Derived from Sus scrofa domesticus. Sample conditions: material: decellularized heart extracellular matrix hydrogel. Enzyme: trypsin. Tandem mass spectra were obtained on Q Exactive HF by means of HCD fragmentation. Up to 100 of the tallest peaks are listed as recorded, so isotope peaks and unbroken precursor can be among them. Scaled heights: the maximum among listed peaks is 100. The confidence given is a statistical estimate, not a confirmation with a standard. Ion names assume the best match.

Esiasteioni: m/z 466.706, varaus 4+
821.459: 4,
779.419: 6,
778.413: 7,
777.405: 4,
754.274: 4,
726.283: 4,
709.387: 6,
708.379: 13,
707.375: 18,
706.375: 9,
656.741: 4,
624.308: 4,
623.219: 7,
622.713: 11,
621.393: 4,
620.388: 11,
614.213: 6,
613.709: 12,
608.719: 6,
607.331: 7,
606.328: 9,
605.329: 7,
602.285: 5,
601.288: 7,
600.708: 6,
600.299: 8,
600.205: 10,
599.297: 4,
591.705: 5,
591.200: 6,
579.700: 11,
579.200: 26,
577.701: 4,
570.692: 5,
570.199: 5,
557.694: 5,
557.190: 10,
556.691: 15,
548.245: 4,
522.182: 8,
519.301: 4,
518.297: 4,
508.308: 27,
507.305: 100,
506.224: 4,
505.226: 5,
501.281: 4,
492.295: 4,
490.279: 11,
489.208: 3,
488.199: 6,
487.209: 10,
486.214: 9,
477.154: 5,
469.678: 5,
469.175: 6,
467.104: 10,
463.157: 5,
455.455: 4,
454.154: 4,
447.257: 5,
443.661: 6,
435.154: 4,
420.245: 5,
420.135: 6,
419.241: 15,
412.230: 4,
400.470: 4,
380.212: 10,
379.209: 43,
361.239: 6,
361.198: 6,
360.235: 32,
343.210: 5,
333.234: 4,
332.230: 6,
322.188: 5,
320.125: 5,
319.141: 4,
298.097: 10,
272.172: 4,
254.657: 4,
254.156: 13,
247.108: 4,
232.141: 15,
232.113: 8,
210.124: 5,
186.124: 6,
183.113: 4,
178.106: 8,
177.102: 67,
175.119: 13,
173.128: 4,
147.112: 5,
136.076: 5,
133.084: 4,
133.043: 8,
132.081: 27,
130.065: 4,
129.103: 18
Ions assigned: 147.112 [y1+ +K], 360.235 [y3+ +GR], 507.305 [y4+ +F], 254.156 [y4++], 620.388 [y5+ +L], 821.459 [y7+ +NS], 624.308 [y10++ +HC[+57.0215]E], 320.125 [b2+ +[+57.0215]-FD], 754.274 [b5+ +C[+57.0215]HH], 522.182 [b7++ +C[+57.0215]E], 579.200 [b8++ +N], 622.713 [b9++ +S], 129.103 [y1-H2O+], 343.210 [y3-NH3+], 490.279 [y4-NH3+], 570.199 [b8-H2O++], 570.692 [b8-NH3++], 613.709 [b9-H2O++], 177.102 [a1+], 726.283 [a5+], 361.198 [internal FGR], 435.154 [internal C[+57.0215]HH], 133.043 [imm(C(cam))], 178.106 [a1+ iso1], 254.657 [y4++ iso1], 361.239 [y3+ iso1], 508.308 [y4+ iso1], 579.700 [b8++ iso1], 614.213 [b9-H2O++ iso1], 621.393 [y5+ iso1], 623.219 [b9++ iso1]
What it could be: {"[+57.0215]-FDC[+57.0215]HHC[+57.0215]ENSLFGRK": 0.70}
Precursor neutral mass: 1862.795 Da